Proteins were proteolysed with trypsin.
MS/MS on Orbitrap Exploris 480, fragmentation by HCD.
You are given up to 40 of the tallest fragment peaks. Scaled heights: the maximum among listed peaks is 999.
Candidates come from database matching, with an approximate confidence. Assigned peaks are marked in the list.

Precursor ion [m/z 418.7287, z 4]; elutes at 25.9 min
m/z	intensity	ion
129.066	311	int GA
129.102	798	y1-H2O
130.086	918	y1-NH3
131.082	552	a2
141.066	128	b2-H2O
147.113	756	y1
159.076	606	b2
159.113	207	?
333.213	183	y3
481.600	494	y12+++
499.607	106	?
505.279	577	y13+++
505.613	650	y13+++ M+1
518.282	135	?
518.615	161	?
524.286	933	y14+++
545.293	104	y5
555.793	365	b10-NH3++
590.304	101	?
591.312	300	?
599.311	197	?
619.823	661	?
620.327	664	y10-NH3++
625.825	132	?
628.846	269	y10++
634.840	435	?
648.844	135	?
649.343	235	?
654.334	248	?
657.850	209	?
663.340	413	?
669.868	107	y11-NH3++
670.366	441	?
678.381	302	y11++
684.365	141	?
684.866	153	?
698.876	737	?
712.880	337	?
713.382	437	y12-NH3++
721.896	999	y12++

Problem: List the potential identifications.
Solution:
1. TGASVYVRRHPDSVK - 99%

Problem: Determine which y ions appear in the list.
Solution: y1, y3, y5, y10, y11, y12, y13 and y14.